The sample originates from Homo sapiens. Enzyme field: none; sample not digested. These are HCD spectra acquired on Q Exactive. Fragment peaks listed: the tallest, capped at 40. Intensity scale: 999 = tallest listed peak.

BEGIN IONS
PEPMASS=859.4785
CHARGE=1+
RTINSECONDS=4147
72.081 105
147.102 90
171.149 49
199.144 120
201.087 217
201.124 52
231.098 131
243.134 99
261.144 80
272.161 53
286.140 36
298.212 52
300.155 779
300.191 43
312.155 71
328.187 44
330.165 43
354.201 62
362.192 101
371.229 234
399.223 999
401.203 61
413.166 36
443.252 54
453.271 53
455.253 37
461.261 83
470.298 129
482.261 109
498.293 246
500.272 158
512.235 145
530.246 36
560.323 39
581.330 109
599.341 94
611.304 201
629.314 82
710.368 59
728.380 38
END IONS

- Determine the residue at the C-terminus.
  L/I (leucine or isoleucine).

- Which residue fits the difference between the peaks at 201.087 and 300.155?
  That is a gap of 99.068, so it matches valine (V) (residue mass 99.068).

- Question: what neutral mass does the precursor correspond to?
  M = (m/z − 1.00728) × 1 = 858.471 Da.

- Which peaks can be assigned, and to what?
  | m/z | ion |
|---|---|
| 261.144 | y2 |
| 362.192 | y3 |
| 461.261 | y4 |
| 201.087 | b2 |
| 300.155 | b3 |
| 399.223 | b4 |
| 498.293 | b5 |
| 599.341 | b6 |
| 728.380 | b7 |
| 243.134 | y2-H2O |
| 443.252 | y4-H2O |
| 581.330 | b6-H2O |
| 710.368 | b7-H2O |
| 272.161 | a3 |
| 371.229 | a4 |
| 470.298 | a5 |
| 171.149 | int(VV-CO) |
| 199.144 | int(VV) |
| 201.124 | int(VT) |
| 231.098 | int(TE) |
| 298.212 | int(VVV) |
| 300.191 | int(VVT) |
| 312.155 | int(VTE-H2O) |
| 328.187 | int(EVV) |
| 330.165 | int(VTE) |
| 72.081 | Imm-V |

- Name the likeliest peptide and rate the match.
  {"AEVVVTEI": "secure"}

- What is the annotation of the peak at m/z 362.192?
  That peak, m/z 362.192, is y3: the last 3 residues (TEI), charge 1+.

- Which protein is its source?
  60 kDa heat shock protein, mitochondrial (HSPD1, P10809), residues 542 to 549.

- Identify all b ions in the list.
  b2, b3, b4, b5, b6 and b7.